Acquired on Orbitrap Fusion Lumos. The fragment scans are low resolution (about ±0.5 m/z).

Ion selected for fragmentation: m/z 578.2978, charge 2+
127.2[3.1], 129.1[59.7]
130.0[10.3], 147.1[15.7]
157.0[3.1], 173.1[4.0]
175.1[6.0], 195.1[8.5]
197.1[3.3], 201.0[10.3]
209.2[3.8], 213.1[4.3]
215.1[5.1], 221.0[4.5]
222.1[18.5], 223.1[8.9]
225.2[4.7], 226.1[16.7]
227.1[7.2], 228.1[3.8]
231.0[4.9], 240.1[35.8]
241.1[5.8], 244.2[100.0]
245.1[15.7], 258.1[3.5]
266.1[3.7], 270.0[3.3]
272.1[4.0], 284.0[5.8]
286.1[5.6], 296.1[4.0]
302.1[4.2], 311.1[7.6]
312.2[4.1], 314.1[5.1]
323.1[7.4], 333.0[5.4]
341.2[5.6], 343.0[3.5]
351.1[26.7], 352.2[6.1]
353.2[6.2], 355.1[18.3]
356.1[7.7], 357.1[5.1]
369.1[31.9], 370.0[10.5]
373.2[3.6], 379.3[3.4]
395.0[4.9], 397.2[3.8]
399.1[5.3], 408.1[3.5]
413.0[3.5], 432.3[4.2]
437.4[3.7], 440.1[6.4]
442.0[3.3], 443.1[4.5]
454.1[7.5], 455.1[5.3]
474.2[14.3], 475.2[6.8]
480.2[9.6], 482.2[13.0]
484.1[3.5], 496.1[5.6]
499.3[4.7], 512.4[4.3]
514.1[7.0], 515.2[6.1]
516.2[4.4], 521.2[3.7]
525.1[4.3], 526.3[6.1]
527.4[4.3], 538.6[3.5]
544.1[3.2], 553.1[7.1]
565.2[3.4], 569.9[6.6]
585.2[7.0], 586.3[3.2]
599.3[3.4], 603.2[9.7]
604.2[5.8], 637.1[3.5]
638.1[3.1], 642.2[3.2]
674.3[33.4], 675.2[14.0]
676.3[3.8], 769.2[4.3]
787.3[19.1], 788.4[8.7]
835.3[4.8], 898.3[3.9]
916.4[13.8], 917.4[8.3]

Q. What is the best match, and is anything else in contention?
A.
- (-17.03)-QKELAETEPK (prob. 0.99)

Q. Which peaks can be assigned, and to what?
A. 147.1 -> y1 | 244.2 -> y2 | 373.2 -> y3 | 474.2 -> y4 | 603.2 -> y5 | 674.3 -> y6 | 787.3 -> y7 | 916.4 -> y8 | 240.1 -> b2 | 369.1 -> b3 | 482.2 -> b4 | 129.1 -> y1-H2O | 226.1 -> y2-H2O | 355.1 -> y3-H2O | 222.1 -> b2-H2O | 351.1 -> b3-H2O | 341.2 -> a3 | 370.0 -> b3+i | 675.2 -> y6+i | 788.4 -> y7+i | 917.4 -> y8+i

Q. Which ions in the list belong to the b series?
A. b2, b3 and b4.

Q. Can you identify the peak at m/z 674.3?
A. m/z 674.3 represents y6, namely the last 6 residues (AETEPK), charge 1+.

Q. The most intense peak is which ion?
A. m/z 244.2 represents y2, namely the last 2 residues (PK), charge 1+.

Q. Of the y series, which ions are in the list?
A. y1, y2, y3, y4, y5, y6, y7 and y8.